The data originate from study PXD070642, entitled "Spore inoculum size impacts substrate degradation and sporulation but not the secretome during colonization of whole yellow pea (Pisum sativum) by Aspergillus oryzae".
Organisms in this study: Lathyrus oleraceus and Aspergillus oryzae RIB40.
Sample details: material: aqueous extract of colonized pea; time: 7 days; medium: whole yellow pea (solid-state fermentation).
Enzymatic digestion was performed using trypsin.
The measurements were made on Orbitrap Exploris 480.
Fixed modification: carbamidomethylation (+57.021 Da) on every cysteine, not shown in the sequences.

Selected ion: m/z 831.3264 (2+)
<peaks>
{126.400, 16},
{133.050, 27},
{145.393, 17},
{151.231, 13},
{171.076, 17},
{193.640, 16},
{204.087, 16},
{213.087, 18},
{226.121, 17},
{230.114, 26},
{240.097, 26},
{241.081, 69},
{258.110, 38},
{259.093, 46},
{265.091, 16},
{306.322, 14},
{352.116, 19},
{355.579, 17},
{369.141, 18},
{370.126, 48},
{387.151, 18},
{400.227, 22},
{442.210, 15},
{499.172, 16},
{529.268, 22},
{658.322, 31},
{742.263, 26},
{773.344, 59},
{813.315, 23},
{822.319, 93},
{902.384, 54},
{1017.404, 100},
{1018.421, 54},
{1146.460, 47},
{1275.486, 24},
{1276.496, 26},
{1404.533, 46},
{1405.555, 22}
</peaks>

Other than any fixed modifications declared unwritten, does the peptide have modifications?
Nope.

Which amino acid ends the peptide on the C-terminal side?
Proline (P).

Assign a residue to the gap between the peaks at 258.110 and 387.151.
Peak-to-peak difference 129.041; matches glutamate (E), residue mass 129.043.

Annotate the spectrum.
a2 230.114
b2-H2O 240.097
b2-NH3 241.081
b2 258.110
int(EE) 259.093
b3-H2O 369.141
b3-NH3 370.126
b3 387.151
y3 400.227
b4-NH3 499.172
y4 529.268
y5 658.322
b6-H2O 742.263
y6 773.344
parent-H2O++ 822.319
y7 902.384
y8 1017.404
y9 1146.460
y10 1275.486
y10 isotope 1276.496
y11 1404.533

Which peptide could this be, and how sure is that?
QEEEEDEDEERQP 99%